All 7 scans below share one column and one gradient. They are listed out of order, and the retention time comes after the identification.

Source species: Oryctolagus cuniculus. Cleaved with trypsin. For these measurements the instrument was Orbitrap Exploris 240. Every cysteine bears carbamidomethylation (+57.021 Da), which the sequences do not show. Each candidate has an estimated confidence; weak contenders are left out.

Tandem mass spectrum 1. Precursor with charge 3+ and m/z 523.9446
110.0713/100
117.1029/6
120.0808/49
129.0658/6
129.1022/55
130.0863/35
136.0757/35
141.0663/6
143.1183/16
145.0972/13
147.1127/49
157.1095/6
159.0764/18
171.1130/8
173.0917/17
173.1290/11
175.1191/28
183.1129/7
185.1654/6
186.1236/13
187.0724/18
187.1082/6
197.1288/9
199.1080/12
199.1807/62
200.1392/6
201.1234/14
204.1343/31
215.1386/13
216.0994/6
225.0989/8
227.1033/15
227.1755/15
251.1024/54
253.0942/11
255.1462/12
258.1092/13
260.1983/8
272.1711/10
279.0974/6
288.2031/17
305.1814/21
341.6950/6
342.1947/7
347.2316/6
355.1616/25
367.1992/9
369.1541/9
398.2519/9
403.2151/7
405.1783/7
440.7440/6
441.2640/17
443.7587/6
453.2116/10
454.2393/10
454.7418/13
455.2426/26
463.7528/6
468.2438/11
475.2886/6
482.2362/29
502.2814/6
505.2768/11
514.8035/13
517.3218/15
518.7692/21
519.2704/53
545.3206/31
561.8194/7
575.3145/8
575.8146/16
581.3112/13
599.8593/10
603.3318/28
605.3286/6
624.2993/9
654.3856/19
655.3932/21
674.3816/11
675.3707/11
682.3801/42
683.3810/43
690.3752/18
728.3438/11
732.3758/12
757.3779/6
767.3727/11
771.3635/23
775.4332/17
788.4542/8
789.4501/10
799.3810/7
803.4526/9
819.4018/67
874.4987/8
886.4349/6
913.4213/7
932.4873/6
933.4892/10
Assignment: HSSGIVADLSQQSLK
Certainty: 99%
Assignments:
ion	m/z
y1	147.11
y2	260.20
y3	347.23
y4	475.29
y6	690.38
y7	803.45
b2	225.10
b4	369.15
b5	482.24
b6	581.31
b8	767.37
y1-H2O	129.10
y1-NH3	130.09
a5	454.24
immonium H	110.07
Probably mixed in: LLSETVMPR (2+, m/z 523.29): y1 175.12, b2 227.18, y2 272.17, y3 403.22, y4 502.28, y5 603.33, y6 732.38, y7 819.40, y8 932.49
Retention time: 41.4 min

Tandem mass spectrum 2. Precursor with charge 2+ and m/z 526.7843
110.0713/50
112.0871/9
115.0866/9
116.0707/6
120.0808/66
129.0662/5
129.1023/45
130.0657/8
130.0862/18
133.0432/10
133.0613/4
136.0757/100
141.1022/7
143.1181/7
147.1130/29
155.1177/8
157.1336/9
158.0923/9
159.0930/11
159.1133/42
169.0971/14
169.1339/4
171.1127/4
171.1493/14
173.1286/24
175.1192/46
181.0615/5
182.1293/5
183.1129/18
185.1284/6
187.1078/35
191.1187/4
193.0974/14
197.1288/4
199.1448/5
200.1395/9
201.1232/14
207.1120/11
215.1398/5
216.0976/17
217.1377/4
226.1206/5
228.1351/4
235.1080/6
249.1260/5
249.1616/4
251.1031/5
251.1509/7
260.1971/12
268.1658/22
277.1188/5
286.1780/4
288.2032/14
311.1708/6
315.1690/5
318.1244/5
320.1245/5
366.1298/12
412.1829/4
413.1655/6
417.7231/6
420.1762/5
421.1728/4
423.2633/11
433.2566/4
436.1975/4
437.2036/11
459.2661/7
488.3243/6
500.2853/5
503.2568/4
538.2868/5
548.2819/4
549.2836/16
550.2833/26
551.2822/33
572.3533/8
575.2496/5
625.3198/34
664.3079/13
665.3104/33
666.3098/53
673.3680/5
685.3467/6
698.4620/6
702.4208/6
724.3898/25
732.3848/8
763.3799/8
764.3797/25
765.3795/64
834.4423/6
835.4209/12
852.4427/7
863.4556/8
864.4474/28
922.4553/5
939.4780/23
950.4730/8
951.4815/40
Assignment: LSQVSDYLK
Certainty: 99%
Assignments:
ion	m/z
y1	147.11
y2	260.20
y3	423.26
y4	538.29
y5	625.32
y6	724.39
y7	852.44
y8	939.48
b2	201.12
y1-H2O	129.10
y1-NH3	130.09
y7-H2O	834.44
y7-NH3	835.42
y7-H2O++	417.72
y8-NH3	922.46
b2-H2O	183.11
b3-H2O	311.17
a2	173.13
int SQV	315.17
int SDY	366.13
immonium Y	136.08
Probably mixed in: GDFCIQVGR (2+, m/z 526.25): y1 175.12, b3 320.12, y4 459.27, y5 572.35, y6 732.38
Retention time: 42.5 min

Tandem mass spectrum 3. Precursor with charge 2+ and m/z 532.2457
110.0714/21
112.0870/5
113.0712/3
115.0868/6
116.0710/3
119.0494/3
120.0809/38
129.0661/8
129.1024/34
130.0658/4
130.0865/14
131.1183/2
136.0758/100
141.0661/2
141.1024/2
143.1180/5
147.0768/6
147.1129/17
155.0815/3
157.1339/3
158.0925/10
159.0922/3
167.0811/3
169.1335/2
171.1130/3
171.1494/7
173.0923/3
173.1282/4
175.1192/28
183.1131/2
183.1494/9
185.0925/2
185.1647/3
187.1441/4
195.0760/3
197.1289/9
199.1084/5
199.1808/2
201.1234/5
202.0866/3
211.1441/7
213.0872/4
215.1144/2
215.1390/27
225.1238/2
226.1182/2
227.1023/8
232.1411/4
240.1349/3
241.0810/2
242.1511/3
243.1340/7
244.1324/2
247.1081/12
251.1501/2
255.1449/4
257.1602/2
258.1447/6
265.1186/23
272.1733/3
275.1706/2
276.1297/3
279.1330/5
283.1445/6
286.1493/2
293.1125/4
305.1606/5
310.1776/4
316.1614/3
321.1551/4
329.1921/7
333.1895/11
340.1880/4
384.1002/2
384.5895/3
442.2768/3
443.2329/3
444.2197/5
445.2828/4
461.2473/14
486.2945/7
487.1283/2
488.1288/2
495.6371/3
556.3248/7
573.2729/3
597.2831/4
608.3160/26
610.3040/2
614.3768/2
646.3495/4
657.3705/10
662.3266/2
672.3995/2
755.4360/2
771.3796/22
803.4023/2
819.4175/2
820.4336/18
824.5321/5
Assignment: EYYFQTGR
Certainty: 99%
Assignments:
ion	m/z
y1	175.12
y2	232.14
y3	333.19
y4	461.25
y5	608.32
y6	771.38
b2	293.11
y1-NH3	158.09
y2-NH3	215.11
y3-NH3	316.16
y4-H2O	443.23
y4-NH3	444.22
a2	265.12
immonium R-NH3	112.09
immonium F	120.08
immonium Y	136.08
Retention time: 38.0 min

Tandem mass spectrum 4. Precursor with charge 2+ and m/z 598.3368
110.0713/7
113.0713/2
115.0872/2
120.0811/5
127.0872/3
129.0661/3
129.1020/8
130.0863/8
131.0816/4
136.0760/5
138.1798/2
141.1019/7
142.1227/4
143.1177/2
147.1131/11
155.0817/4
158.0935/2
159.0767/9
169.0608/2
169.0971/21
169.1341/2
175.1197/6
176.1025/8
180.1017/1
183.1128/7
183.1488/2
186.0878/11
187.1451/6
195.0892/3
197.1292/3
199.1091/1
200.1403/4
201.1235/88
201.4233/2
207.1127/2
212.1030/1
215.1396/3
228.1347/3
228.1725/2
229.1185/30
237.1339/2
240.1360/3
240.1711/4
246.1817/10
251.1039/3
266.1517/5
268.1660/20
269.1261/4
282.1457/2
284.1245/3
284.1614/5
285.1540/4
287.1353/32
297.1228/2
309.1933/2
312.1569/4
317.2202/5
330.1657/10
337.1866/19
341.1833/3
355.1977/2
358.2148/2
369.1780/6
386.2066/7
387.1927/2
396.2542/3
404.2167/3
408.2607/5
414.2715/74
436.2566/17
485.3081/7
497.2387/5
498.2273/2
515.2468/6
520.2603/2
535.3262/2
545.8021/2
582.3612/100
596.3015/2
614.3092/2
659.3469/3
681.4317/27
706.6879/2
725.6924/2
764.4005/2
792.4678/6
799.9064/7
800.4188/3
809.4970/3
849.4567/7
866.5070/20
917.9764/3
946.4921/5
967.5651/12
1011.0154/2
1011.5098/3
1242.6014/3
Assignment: DLTGQVPAPAVK
Certainty: 99%
Assignments:
ion	m/z
y1	147.11
y2	246.18
y3	317.22
y4	414.27
y5	485.31
y6	582.36
y7	681.43
y8	809.50
y9	866.51
y10	967.57
b2	229.12
b3	330.17
b4	387.19
b5	515.25
b6	614.31
y1-H2O	129.10
y1-NH3	130.09
y2-H2O	228.17
y8-NH3	792.47
b3-H2O	312.16
b4-H2O	369.18
b5-H2O	497.24
b5-NH3	498.23
b6-H2O	596.30
b8-H2O	764.40
a2	201.12
int TG-CO	131.08
int PA-CO	141.10
int GQ-CO	158.09
int TG	159.08
int PA	169.10
int VP-CO	169.13
int GQ	186.09
int LT-CO	187.15
int VP	197.13
int QV-CO	200.14
int LT	215.14
int QV	228.13
int APA	240.14
int PAP	266.15
int VPA	268.17
int TGQ-H2O	269.13
int GQV	285.15
int TGQ	287.14
int PAPA	337.19
int TGQV	386.21
int PAPAV	436.26
Retention time: 40.6 min

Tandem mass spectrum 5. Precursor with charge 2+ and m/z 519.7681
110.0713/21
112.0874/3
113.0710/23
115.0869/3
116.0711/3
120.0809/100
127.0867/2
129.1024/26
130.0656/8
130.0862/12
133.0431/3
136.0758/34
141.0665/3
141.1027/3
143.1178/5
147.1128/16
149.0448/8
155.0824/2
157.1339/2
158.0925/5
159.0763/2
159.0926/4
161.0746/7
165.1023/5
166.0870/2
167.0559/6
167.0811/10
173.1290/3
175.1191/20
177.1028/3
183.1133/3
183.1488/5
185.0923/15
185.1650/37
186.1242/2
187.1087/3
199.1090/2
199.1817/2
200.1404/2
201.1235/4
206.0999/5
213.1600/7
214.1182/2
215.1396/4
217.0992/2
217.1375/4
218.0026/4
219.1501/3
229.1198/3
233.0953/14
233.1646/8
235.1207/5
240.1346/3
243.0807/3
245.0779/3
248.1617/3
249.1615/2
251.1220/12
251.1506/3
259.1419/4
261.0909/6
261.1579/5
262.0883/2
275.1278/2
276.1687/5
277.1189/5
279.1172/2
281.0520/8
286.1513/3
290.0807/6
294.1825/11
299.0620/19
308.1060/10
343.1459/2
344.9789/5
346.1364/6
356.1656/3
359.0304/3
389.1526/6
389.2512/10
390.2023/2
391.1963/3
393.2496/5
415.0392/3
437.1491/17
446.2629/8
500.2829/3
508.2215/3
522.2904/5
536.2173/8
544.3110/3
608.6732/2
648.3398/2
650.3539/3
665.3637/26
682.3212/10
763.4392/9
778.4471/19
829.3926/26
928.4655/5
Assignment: EMLFELTR
Certainty: 99%
Assignments:
ion	m/z
y1	175.12
y2	276.17
y3	389.25
y5	665.36
y6	778.45
b2	261.09
y1-NH3	158.09
y2-NH3	259.14
y4-H2O	500.28
y5-NH3	648.34
b2-H2O	243.08
b3-H2O	356.17
a2	233.10
int LFE	390.20
immonium R-NH3	112.09
immonium F	120.08
Retention time: 56.4 min

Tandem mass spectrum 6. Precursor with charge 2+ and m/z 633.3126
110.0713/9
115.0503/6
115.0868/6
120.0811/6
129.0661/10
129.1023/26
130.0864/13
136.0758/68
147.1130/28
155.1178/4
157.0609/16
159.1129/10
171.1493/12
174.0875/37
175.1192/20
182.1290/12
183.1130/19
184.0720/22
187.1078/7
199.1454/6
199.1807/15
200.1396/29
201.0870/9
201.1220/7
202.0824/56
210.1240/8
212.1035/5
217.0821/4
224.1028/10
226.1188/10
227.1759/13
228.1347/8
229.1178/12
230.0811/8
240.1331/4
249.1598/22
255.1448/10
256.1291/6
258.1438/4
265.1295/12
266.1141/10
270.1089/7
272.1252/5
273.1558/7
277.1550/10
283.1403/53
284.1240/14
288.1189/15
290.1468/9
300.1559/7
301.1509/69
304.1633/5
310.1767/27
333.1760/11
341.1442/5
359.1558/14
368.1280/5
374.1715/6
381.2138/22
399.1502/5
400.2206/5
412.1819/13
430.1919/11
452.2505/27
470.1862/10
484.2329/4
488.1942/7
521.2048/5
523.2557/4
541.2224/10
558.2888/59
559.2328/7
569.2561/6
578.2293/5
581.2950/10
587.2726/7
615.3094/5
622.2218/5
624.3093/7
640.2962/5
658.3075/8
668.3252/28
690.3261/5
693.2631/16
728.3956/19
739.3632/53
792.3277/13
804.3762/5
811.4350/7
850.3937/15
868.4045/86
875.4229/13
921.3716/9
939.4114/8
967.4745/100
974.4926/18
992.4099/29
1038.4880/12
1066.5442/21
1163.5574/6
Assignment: QVYM[+15.9949]GLPQGEK
Certainty: 99%
Assignments:
ion	m/z
y1	147.11
y3	333.18
y5	558.29
y7	728.40
y8	875.42
y9	1038.49
b2	228.13
y1-H2O	129.10
y1-NH3	130.09
y2-H2O	258.14
y8-CH4SO	811.44
y9-CH4SO	974.49
b2-H2O	210.12
b3-NH3	374.17
b4-NH3	521.20
b5-NH3	578.23
b6-H2O	690.33
a2	200.14
prec-H2O++	624.31
immonium Y	136.08
Retention time: 34.2 min

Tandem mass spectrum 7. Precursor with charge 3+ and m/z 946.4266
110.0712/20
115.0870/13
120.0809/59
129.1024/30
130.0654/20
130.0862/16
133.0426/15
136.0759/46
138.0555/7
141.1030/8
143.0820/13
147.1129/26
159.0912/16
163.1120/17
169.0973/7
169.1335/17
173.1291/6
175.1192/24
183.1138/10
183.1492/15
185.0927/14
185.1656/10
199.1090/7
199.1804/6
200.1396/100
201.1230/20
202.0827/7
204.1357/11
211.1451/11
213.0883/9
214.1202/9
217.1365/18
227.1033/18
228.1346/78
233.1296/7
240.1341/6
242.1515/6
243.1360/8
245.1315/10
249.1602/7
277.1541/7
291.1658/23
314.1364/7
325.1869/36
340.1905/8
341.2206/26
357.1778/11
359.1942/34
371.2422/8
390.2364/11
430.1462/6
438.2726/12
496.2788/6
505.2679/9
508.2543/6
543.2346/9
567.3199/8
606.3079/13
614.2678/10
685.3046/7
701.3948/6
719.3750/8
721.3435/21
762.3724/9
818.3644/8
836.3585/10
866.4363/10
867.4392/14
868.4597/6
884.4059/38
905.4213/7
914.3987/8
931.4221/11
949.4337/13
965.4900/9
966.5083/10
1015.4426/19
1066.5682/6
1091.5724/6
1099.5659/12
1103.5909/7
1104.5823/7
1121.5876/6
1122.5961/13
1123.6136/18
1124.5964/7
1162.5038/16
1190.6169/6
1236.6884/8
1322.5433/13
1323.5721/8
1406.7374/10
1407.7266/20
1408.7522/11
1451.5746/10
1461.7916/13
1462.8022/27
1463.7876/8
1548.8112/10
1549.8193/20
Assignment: LMSSNSTDLPLNIECFMYDTDVSGK
Certainty: 99%
Assignments:
ion	m/z
y1	147.11
y2	204.14
y3	291.17
y4	390.24
y5	505.27
y6	606.31
y7	721.34
y8	884.41
y9	1015.44
y10	1162.50
y11	1322.54
y12	1451.57
b2	245.13
b8	836.36
b9	949.43
y1-H2O	129.10
y1-NH3	130.09
b9-H2O	931.42
a2	217.14
int PLN	325.19
int LNI	341.22
int NIE	357.18
int LPLN	438.27
immonium F	120.08
immonium C(cam)	133.04
immonium Y	136.08
Retention time: 71.2 min